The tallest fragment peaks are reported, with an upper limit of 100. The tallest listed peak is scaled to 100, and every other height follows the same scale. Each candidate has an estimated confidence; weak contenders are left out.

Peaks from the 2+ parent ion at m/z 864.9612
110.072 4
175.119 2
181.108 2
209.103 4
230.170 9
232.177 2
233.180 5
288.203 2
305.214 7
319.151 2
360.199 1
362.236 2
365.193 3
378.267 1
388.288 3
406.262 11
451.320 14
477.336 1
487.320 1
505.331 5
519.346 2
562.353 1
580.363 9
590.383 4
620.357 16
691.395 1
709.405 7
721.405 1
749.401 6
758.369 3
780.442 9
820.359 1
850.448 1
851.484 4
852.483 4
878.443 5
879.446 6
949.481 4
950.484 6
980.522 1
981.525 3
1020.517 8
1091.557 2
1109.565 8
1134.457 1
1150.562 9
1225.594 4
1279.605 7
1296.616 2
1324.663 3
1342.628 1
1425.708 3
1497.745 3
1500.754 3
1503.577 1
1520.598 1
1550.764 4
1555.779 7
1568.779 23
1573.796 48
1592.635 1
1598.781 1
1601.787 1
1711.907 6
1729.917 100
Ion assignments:
mz,ion
451.320,y1 +K(tmtpro)
580.363,y2 +E
709.405,y3 +E
780.442,y4 +A
851.484,y5 +A
980.522,y6 +E
1109.565,y7 +E
406.262,b1 +(tmtpro)-T
505.331,b2 +V
620.357,b3 +D
749.401,b4 +E
878.443,b5 +E
949.481,b6 +A
1020.517,b7 +A
562.353,y2-H2O
691.395,y3-H2O
1091.557,y7-H2O
487.320,b2-H2O
378.267,a1
477.336,a2
721.405,a4
850.448,a5
305.214,whole tag
Proposed peptide: (tmtpro)-TVDEEAAEEK(tmtpro)
ID confidence: 0.99
Close rivals: none close
Modified residues: a TMTpro tag on the N-terminus and a TMTpro tag on K10; Calculated monoisotopic mass: 1727.9075 Da; Precursor error: +0.2 ppm; Share of listed intensity explained: 29%; Measured neutral mass: 1727.908 Da

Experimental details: Organism: Python bivittatus. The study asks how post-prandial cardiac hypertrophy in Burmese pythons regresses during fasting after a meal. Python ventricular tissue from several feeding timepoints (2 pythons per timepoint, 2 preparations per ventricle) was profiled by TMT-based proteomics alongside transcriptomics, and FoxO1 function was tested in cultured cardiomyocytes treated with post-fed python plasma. Conditions of this sample: material: heart ventricle tissue; mixed: pooled feeding timepoints (TMT multiplex). Digestion was done with trypsin. MS/MS acquired on Q Exactive HF-X. Fragments with a clear isotope pattern were recalculated as singly charged ions.